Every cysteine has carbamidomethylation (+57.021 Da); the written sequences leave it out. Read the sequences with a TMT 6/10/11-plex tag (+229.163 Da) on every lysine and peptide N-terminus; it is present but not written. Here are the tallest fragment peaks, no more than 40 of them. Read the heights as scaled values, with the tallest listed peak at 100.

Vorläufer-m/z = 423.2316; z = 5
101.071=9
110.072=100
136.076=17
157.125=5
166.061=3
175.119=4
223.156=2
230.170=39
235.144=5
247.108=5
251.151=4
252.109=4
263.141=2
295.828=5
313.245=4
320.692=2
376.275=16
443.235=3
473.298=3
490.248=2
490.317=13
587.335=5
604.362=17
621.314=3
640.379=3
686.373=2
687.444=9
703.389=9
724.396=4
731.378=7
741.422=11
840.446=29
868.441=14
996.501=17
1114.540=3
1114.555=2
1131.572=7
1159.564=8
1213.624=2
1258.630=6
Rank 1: RQGCHQYVIHNNK (secure)
Modified residues: only the fixed ones | Bonds covered: 9 of 12 | Protein's organism: Homo sapiens | Observed mass: 2111.122 Da | Stretches of unproven order: R1-C4
Ion assignments:
101.071=9 immonium Q
110.072=100 immonium H
136.076=17 immonium Y
157.125=5 none
166.061=3 none
175.119=4 none
223.156=2 int(IH-CO)
230.170=39 intact tag
235.144=5 int(YV-CO)
247.108=5 none
251.151=4 int(IH)
252.109=4 int(HN)
263.141=2 int(YV)
295.828=5 none
313.245=4 none
320.692=2 none
376.275=16 y1
443.235=3 none
473.298=3 y2-NH3
490.248=2 none
490.317=13 y2
587.335=5 y3-NH3
604.362=17 y3
621.314=3 none
640.379=3 none
686.373=2 none
687.444=9 none
703.389=9 a4
724.396=4 y4-NH3
731.378=7 b4
741.422=11 y4
840.446=29 a5
868.441=14 b5
996.501=17 b6
1114.540=3 none
1114.555=2 none
1131.572=7 a7
1159.564=8 b7
1213.624=2 none
1258.630=6 b8

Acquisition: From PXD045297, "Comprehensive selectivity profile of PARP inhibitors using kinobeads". The sample analysed here came from Homo sapiens. The protease used was trypsin.